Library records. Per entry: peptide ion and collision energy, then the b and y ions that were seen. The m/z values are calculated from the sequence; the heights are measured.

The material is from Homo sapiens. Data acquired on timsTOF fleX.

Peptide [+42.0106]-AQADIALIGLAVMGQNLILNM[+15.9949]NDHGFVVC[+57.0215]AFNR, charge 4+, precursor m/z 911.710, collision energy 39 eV
838.467 = 81 [b8]
895.488 = 76 [b9]
905.412 = 49 [y15++]
961.954 = 100 [y16++]
1008.572 = 25 [b10]
1012.503 = 100 [y8]
1018.496 = 63 [y17++]
1069.525 = 66 [y9]
1075.517 = 58 [y18++]
1079.609 = 28 [b11]
1168.057 = 40 [y20++]
1233.577 = 73 [y21++]

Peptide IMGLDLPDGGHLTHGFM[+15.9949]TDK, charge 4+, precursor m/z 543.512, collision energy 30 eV
630.296 = 14 [y11++]
851.372 = 11 [y7]
878.902 = 100 [y16++]
952.419 = 11 [y8]
963.954 = 57 [y18++]

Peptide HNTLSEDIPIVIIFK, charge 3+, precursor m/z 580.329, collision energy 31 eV
610.320 = 72 [b11++]
797.342 = 100 [b7]
829.555 = 42 [y7]
910.427 = 17 [b8]
942.639 = 15 [y8]
1057.666 = 82 [y9]

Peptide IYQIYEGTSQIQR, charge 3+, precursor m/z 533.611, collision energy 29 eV
732.400 = 20 [y6]
789.421 = 18 [y7]
810.403 = 84 [b6]
918.464 = 100 [y8]
968.472 = 18 [b8]
1081.527 = 73 [y9]

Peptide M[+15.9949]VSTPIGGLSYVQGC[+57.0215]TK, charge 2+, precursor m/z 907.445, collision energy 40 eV
872.455 = 49 [b9]
942.435 = 100 [y8]
959.487 = 22 [b10]
1055.519 = 58 [y9]
1112.541 = 40 [y10]
1169.562 = 65 [y11]
1221.618 = 20 [b12]

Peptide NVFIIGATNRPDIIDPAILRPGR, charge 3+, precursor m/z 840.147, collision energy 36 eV
440.280 = 65 [y8++]
938.032 = 13 [y17++]
966.542 = 100 [y18++]
994.579 = 22 [y9]
1023.084 = 85 [y19++]
1079.626 = 72 [y20++]
1086.605 = 14 [b10]
1095.623 = 57 [b20++]
1153.161 = 54 [y21++]

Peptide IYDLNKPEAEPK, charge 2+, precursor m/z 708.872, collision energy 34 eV
912.479 = 32 [y8]
973.499 = 89 [b8]
1025.563 = 27 [y9]
1044.536 = 100 [b9]
1140.589 = 59 [y10]
1173.579 = 78 [b10]

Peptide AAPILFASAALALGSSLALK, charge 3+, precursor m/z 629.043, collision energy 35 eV
788.488 = 41 [y8]
842.477 = 45 [b9]
859.525 = 100 [y9]
913.514 = 27 [b10]
972.609 = 65 [y10]